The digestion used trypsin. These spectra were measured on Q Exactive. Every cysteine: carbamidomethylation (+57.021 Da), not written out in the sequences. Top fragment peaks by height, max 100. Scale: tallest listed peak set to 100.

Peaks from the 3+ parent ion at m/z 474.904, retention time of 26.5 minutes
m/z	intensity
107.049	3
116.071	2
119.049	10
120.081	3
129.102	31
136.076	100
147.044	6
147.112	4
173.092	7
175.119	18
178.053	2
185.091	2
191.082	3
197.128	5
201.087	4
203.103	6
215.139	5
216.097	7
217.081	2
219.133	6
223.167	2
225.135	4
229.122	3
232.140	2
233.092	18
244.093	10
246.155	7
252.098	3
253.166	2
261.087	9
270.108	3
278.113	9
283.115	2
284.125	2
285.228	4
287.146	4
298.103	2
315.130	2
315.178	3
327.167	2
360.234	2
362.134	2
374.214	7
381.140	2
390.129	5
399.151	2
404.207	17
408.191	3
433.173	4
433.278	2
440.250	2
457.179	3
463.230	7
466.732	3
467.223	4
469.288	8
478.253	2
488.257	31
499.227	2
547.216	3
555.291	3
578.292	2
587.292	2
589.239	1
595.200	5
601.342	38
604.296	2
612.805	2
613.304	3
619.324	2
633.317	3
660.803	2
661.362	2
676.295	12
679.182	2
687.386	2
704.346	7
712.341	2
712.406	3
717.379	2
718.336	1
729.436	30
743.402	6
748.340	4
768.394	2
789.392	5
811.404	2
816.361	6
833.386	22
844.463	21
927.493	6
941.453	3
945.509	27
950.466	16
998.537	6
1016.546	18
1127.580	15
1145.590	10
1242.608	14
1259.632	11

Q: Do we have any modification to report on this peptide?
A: No modification to report.

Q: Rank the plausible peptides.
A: YNEATDKLNQAR
Certainty: confident
Not ruled out: none

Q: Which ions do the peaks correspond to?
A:
ion	m/z
immonium Y	136.076
int. AT	173.092
y1	175.119
int. EA	201.087
int. NE-CO	216.097
int. TD	217.081
int. NE	244.093
y2	246.155
b2-NH3	261.087
b2	278.113
int. NEA	315.130
y3	374.214
b3-NH3	390.129
y4	488.257
y5	601.342
y6-NH3	712.406
y6	729.436
y7	844.463
y8-H2O	927.493
y8	945.509
y9-H2O	998.537
y9	1016.546
y10-H2O	1127.580
y10	1145.590
y11-NH3	1242.608
y11	1259.632

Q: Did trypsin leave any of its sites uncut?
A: 1, C-terminal to K7.

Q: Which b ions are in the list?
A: b2.

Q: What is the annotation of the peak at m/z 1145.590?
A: Ion y10 is the peak at m/z 1145.590: the last 10 residues (EATDKLNQAR), charge 1+.

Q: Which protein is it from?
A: ATP synthase subunit b, chloroplastic (atpF, Q6YXK2, Physcomitrium patens), residues 71 to 82.